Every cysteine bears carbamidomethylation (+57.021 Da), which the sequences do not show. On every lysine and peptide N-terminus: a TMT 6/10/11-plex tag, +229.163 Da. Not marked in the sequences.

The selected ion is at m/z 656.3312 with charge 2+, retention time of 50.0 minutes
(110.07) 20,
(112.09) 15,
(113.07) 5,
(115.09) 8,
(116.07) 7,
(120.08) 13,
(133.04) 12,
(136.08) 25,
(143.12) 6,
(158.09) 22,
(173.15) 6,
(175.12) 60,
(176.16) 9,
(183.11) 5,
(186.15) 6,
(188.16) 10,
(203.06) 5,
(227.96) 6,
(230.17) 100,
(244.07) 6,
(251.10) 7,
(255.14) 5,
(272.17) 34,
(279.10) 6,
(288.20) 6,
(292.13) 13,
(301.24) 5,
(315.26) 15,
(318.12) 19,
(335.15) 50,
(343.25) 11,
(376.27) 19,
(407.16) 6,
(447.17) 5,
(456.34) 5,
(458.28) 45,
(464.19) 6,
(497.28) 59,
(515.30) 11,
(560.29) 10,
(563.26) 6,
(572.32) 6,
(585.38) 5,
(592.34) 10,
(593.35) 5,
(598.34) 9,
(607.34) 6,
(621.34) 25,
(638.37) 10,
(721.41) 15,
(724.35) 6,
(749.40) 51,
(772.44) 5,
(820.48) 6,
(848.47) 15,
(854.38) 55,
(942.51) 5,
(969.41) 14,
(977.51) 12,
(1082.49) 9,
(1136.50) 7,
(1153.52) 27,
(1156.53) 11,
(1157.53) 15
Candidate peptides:
#1 LDYQVECR | near certain, 99%
Modifications: only the fixed ones | Elemental formula: C53[13C]4H91N14[15N]O18S | Precursor error: -1.0 ppm | Share of listed intensity explained: 61% | Backbone bonds with an ion: 7 of 7 | From protein: ATP synthase subunit b, mitochondrial (ATPsynB, Q94516) | Protein positions: 187-194 | Neutral mass: 1310.648 Da | Order not fixed by the main ion series: none
Peak assignments: 230.17 cleaved tag, 175.12 y1, 854.38 y6, 749.40 b4, 335.15 y2, 458.28 b2, 136.08 imm(Y), 621.34 b3, 158.09 y1-NH3, 318.12 y2-NH3, 112.09 imm(R-NH3), 315.26 a1, 721.41 a4, 848.47 b5, 969.41 y7, 292.13 internal-YQ, 133.04 imm(C(cam)), 977.51 b6, 343.25 b1, 251.10 internal-DY-CO, 407.16 internal-DYQ, 279.10 internal-DY, 820.48 a5, 563.26 y4, 464.19 y3, 593.35 a3, 447.17 y3-NH3

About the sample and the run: The material is from Drosophila melanogaster. Sample details: material: embryos; time: 18-24 h after egg laying; extract: anti-HA immunoprecipitation; mixed conditions: BRWD3-HA IP and Oregon-R control IP, 3 replicates each. Proteins were digested with trypsin. Instrument: Orbitrap Fusion (fragmentation by HCD).